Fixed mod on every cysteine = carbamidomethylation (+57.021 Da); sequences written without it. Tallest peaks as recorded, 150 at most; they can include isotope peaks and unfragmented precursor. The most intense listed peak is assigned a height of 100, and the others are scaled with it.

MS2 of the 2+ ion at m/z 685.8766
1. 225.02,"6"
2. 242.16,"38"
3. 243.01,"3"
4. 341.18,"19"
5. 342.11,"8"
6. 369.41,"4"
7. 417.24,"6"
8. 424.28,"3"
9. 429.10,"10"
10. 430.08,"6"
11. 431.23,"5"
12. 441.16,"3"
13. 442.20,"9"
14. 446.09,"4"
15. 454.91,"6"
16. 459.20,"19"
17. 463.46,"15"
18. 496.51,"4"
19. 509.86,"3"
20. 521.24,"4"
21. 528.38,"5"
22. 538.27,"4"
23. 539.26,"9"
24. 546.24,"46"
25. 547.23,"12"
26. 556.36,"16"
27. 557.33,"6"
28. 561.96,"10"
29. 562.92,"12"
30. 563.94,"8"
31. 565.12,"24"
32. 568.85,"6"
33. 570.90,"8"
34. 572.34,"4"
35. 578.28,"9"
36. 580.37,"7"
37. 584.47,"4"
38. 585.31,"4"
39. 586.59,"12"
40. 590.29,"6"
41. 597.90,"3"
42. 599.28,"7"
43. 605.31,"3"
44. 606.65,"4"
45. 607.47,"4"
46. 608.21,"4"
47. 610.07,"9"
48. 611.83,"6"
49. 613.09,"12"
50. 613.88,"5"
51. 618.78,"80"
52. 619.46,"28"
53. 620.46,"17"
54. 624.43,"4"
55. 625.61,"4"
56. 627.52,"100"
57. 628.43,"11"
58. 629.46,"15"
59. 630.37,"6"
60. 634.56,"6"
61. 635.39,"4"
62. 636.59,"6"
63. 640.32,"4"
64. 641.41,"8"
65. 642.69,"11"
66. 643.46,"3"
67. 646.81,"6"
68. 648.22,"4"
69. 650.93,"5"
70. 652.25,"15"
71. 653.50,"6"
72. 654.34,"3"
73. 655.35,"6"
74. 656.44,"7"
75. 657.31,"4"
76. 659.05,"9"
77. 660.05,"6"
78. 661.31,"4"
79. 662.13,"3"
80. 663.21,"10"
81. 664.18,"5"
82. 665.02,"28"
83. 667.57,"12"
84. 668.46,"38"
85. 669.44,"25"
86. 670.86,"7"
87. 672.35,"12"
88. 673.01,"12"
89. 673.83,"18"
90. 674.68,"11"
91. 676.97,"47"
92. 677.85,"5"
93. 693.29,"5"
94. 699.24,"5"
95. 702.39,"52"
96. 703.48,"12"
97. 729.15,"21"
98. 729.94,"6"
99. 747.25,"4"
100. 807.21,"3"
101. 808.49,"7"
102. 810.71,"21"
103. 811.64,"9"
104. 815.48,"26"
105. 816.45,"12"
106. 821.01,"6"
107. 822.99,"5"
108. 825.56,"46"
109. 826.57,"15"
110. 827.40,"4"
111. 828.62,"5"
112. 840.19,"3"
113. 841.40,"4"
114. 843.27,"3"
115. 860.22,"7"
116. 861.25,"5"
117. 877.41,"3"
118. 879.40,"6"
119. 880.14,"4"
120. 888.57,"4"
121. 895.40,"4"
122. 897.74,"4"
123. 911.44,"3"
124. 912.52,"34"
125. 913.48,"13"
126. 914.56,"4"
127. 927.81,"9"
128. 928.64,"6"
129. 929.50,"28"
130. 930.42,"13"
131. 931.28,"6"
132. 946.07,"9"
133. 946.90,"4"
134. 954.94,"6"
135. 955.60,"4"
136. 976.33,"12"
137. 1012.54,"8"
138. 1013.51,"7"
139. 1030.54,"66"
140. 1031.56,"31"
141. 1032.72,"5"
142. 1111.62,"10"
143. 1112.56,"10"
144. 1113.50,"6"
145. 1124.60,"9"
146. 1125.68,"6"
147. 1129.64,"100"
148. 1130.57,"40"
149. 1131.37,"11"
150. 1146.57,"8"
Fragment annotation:
459.20: y(4)
546.24: y(5)
702.39: y(6)
815.48: y(7)
929.50: y(8)
1030.54: y(9)
1129.64: y(10)
629.46: y(11)++
242.16: b(2)
341.18: b(3)
442.20: b(4)
556.36: b(5)
825.56: b(7)
912.52: b(8)
1124.60: b(10)
627.52: b(11)++
911.44: y(8)-H2O
1012.54: y(9)-H2O
1111.62: y(10)-H2O
424.28: b(4)-H2O
538.27: b(5)-H2O
539.26: b(5)-NH3
808.49: b(7)-NH3
641.41: a(6)
676.97: parent-H2O++
547.23: y(5) M+1
557.33: b(5) M+1
703.48: y(6) M+1
816.45: y(7) M+1
826.57: b(7) M+1
913.48: b(8) M+1
930.42: y(8) M+1
1031.56: y(9) M+1
1125.68: b(10) M+1
1130.57: y(10) M+1
Proposed peptide: IQVTNLRSPDEV 99%
Precursor mass error: +13.5 ppm
Matched intensity: 48%
Measured neutral mass: 1369.739 Da

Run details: Experimental condition: organism: Azotobacter chroococcum; strain: NCIMB 8003; material: cells. For digestion, trypsin was used. Which instrument and fragmentation? Orbitrap Fusion and CID. Fragments were measured at unit resolution, so match them within 0.5 m/z.